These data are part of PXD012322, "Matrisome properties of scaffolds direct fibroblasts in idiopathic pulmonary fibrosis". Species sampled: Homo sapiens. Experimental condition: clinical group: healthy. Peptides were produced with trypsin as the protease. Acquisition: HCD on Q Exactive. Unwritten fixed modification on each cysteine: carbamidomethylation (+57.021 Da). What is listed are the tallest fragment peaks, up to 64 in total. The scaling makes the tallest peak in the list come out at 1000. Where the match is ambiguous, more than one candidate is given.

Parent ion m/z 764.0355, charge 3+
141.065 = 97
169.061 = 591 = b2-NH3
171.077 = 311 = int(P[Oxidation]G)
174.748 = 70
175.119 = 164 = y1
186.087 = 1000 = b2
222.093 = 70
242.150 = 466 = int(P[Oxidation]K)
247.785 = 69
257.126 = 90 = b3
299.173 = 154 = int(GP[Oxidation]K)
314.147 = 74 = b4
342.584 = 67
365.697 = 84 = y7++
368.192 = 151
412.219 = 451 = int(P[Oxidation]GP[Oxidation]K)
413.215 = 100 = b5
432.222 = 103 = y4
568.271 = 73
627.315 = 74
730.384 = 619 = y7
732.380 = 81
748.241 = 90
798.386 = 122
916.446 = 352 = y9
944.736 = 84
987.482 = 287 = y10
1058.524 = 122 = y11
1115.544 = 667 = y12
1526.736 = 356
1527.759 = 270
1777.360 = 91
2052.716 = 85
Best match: GQAGVM[Oxidation]GFP[Oxidation]GP[Oxidation]KGAAGEP[Oxidation]GKAGER (prob. 70%)